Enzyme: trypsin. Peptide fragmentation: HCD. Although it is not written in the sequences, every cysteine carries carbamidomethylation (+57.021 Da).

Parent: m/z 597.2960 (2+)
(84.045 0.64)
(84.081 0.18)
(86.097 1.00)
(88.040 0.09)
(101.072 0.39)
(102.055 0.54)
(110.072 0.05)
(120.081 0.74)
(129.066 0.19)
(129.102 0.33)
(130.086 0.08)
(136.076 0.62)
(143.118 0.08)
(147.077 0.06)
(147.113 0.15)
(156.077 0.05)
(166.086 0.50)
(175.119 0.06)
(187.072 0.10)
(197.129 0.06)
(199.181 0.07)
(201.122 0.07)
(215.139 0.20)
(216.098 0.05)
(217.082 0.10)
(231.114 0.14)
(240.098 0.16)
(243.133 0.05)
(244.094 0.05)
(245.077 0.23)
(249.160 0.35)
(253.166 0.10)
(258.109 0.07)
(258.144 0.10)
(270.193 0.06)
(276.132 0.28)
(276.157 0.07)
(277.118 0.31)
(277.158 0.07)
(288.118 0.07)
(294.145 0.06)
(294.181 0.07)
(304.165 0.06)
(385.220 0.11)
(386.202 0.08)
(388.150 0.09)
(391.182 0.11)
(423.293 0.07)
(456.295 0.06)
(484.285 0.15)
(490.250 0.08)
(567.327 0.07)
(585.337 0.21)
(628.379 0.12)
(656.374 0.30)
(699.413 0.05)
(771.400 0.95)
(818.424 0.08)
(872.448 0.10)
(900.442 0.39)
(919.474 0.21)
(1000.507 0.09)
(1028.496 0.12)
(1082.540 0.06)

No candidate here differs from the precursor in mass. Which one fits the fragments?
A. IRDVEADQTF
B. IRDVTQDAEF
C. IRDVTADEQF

C; IRDVTADEQF.

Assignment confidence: 99%
Assigned peaks: 84.045 imm E-H2O; 86.097 imm L/I; 88.040 imm D; 101.072 imm Q; 102.055 imm E; 120.081 imm F; 166.086 y1; 187.072 AD internal; 201.122 VT internal; 217.082 DE-CO internal; 240.098 EQ-H2O internal; 245.077 DE internal; 253.166 b2-NH3; 258.109 EQ internal; 270.193 b2; 276.132 y2-H2O; 277.118 y2-NH3; 288.118 TAD internal; 294.145 y2; 385.220 b3; 386.202 b7++; 456.295 a4; 484.285 b4; 567.327 b5-H2O; 585.337 b5; 628.379 a6; 656.374 b6; 771.400 b7; 872.448 a8; 900.442 b8; 1000.507 a9; 1028.496 b9